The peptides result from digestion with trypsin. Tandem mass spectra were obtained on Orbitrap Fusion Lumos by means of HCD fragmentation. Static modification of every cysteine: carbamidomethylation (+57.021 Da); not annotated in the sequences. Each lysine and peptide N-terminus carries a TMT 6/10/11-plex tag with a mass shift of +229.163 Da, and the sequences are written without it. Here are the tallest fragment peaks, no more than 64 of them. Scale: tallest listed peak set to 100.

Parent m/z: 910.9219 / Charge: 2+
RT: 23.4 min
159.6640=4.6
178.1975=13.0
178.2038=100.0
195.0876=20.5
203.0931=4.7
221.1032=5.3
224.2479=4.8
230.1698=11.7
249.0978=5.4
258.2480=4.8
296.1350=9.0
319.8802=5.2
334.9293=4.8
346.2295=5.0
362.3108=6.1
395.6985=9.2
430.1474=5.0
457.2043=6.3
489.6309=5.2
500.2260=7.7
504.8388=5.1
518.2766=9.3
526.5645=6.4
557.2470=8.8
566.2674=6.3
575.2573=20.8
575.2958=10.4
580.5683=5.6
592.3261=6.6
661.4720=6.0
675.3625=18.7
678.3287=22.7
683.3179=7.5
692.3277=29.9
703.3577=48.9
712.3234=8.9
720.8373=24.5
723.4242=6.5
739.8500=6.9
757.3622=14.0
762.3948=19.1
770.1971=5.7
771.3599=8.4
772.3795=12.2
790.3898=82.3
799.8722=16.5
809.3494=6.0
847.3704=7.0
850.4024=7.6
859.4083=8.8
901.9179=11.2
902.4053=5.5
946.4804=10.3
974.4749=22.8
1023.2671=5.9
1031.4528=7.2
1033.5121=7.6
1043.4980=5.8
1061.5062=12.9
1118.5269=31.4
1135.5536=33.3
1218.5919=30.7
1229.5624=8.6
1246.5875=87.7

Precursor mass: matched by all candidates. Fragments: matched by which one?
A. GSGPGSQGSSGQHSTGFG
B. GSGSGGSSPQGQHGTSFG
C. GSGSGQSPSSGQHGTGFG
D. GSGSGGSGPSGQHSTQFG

C = GSGSGQSPSSGQHGTGFG. The b and y ions that match come to 4 for A, 3 for B, 15 for C and 3 for D.

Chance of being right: 0.99
Annotated peaks:
- b12, 1246.5875
- b7, 790.3898
- b6, 703.3577
- b11, 1118.5269
- a12, 1218.5919
- b13^2, 692.3277
- b14^2, 720.8373
- b9, 974.4749
- y6, 575.2573
- int. HG, 195.0876
- a7, 762.3948
- a6, 675.3625
- b16^2, 799.8722
- b10, 1061.5062
- b7-H2O, 772.3795
- tag ion, 230.1698
- precursor-H2O^2, 901.9179
- b5, 575.2958
- a9, 946.4804
- b4, 518.2766
- int. HGT, 296.1350
- b14-NH3^2, 712.3234
- y6-H2O, 557.2470
- b12-NH3, 1229.5624
- b15^2, 771.3599
- a10, 1033.5121
- b13-H2O^2, 683.3179
- y11, 1031.4528
- y9, 847.3704
- int. PSSGQ, 457.2043
- b10-H2O, 1043.4980
- precursor-NH3^2, 902.4053
- a2, 346.2295